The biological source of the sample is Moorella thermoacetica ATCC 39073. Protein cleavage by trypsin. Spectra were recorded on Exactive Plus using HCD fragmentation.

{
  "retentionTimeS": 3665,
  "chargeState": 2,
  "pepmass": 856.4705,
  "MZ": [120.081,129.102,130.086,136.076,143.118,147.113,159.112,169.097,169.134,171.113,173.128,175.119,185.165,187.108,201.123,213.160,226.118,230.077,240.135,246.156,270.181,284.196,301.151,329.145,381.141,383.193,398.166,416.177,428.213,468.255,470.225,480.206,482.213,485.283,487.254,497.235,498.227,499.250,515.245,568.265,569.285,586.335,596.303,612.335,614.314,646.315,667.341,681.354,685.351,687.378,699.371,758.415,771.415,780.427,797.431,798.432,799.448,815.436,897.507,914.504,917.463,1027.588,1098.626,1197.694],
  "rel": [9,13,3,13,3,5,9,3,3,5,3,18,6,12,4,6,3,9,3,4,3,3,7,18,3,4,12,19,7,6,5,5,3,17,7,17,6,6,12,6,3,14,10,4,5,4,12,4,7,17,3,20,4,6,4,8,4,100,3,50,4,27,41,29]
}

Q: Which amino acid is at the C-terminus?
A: R (arginine).

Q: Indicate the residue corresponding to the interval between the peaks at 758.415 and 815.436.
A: The step is 57.021; glycine (G) has residue mass 57.021 and matches it.

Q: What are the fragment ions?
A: int(VA-CO) at 143.118; a2 at 159.112; b2-H2O at 169.097; int(VA) at 171.113; y1 at 175.119; int(LV-CO) at 185.165; b2 at 187.108; int(LV) at 213.160; int(ND) at 230.077; int(PAA) at 240.135; y2 at 246.156; int(VVA) at 270.181; int(VAL) at 284.196; b3 at 301.151; int(VND) at 329.145; b4-H2O at 398.166; b4 at 416.177; int(VNDV) at 428.213; y5-NH3 at 468.255; y5 at 485.283; a5 at 487.254; b5-H2O at 497.235; b5 at 515.245; y6 at 586.335; b6-H2O at 596.303; b6 at 614.314; b7-H2O at 667.341; b7 at 685.351; y7 at 687.378; y8 at 758.415; b8-H2O at 780.427; y9-H2O at 797.431; b8 at 798.432; y9 at 815.436; b9 at 897.507; y10 at 914.504; y11 at 1027.588; y12 at 1098.626; y13 at 1197.694

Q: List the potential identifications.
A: SVNDVVALVGATTPAAAR
Confidence in the match: confident
Also possible: -

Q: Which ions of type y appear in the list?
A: y1, y2, y5, y6, y7, y8, y9, y10, y11, y12 and y13.

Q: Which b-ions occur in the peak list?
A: b2, b3, b4, b5, b6, b7, b8 and b9.

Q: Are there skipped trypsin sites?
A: Count: 0.